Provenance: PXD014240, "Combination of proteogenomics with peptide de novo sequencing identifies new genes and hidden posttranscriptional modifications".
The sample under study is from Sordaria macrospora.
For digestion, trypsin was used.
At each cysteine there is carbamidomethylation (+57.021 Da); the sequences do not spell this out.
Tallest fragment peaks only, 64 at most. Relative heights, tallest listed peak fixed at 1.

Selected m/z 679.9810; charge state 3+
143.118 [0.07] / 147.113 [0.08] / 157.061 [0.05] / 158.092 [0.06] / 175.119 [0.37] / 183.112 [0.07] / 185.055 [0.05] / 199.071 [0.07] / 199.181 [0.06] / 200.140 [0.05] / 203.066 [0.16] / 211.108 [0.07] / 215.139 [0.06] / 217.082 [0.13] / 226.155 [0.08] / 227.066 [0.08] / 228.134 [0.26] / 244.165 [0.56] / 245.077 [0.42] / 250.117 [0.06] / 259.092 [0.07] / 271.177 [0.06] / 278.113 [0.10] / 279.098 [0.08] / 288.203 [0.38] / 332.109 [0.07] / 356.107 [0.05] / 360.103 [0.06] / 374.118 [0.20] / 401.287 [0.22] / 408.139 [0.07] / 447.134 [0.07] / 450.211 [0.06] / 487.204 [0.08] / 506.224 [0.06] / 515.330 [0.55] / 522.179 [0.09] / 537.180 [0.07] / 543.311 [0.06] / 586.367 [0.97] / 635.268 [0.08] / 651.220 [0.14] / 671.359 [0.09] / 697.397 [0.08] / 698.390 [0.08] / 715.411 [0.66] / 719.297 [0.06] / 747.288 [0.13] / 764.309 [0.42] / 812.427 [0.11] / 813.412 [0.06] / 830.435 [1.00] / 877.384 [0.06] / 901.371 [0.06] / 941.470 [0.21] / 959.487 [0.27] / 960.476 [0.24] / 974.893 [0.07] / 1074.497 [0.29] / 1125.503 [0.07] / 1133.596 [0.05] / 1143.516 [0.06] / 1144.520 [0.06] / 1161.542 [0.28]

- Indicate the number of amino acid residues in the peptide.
  It contains 17 residues.

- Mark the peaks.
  {"830.435": "y7", "586.367": "y5", "715.411": "y6", "515.330": "y4", "245.077": "internal-DE", "764.309": "b6", "288.203": "y2", "175.119": "y1", "1074.497": "y9", "1161.542": "y10", "959.487": "y8", "228.134": "b2", "401.287": "y3", "941.470": "y8-H2O", "374.118": "internal-DEE", "203.066": "internal-SD", "217.082": "internal-DE-CO", "747.288": "b6-NH3", "812.427": "y7-H2O", "278.113": "internal-NY", "522.179": "internal-NYDE", "487.204": "internal-DEEL", "227.066": "internal-DE-H2O", "635.268": "b5", "698.390": "y6-NH3", "279.098": "internal-YD", "697.397": "y6-H2O", "332.109": "internal-SDE", "211.108": "b2-NH3", "447.134": "internal-SDED", "537.180": "internal-YDEE", "259.092": "internal-EE", "408.139": "internal-YDE", "813.412": "y7-NH3", "250.117": "internal-NY-CO", "1144.520": "y10-NH3", "506.224": "b4", "360.103": "internal-DED", "158.092": "y1-NH3", "271.177": "y2-NH3", "200.140": "a2", "185.055": "internal-SD-H2O", "356.107": "internal-DEE-H2O"}

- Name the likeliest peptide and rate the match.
  INYDEELSDEDEANILR
Reliability: confident